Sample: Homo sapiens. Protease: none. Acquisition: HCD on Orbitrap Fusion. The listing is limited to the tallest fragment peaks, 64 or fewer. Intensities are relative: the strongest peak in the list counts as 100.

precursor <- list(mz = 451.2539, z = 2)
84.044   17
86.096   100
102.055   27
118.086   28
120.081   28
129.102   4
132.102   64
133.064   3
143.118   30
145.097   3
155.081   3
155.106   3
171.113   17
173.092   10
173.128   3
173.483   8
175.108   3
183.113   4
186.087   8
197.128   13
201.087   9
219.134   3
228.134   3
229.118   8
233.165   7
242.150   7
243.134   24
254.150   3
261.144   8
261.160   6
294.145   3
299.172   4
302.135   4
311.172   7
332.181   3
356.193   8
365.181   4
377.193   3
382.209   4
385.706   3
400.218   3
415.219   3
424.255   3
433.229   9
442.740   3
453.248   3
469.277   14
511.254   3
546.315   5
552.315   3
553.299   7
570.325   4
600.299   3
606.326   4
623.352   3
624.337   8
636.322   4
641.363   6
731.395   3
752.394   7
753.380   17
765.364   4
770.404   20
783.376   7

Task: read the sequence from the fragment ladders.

For the precursor at m/z 451.2539 in charge state 2+, the neutral mass is 900.493 Da.

Series: y; read from: C-terminus; start: water plus a proton (19.018):
y1 132.102: +113.084 = L/I
y2 261.144: +129.042 = E
y3 332.181: +71.037 = A
y4 433.229: +101.048 = T
y5 546.315: +113.086 = L/I
y7 731.395: +185.080 = possibly A + N, or G + Q (order not shown)
From the last y ion to the intact peptide (MH+): 170.11 = possibly A + V, or G + L/I (order not shown)

Here is the b series, read from the N-terminus and starting from a proton (1.007):
b2 171.113: +170.106 = possibly A + V, or G + L/I (order not shown)
b3 242.150: +71.037 = A
b4 356.193: +114.043 = N
b5 469.277: +113.084 = L/I
b6 570.325: +101.048 = T
b7 641.363: +71.038 = A
b8 770.404: +129.041 = E
Taking water and the last b ion from MH+ leaves 113.09 = L/I

Sequence with mass gaps: {170.106}ANLTAEL. Leu and Ile weigh the same, so both are written L.

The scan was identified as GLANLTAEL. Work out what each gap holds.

170.106 Da is GL, whose residues add up to 170.106.
Whole peptide: calculated 900.492 Da, measured 900.493.

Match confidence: 0.99
Peak annotations:
86.096  imm L/I
132.102  y1
143.118  a2
102.055  imm E
243.134  y2-H2O
770.404  b8
84.044  imm E-H2O
171.113  b2
753.380  b8-NH3
469.277  b5
173.092  internal TA
433.229  y4
201.087  internal AE
186.087  internal AN
261.144  y2
624.337  b7-NH3
356.193  b4
752.394  b8-H2O
553.299  b6-NH3
242.150  b3
641.363  b7
546.315  y5
302.135  internal TAE
299.172  internal LAN
570.325  b6
145.097  internal TA-CO
332.181  y3
442.740  p-NH3(2+)
552.315  b6-H2O
731.395  y7
623.352  b7-H2O
155.081  internal TA-H2O
228.134  internal NL
400.218  internal ANLT
415.219  y4-H2O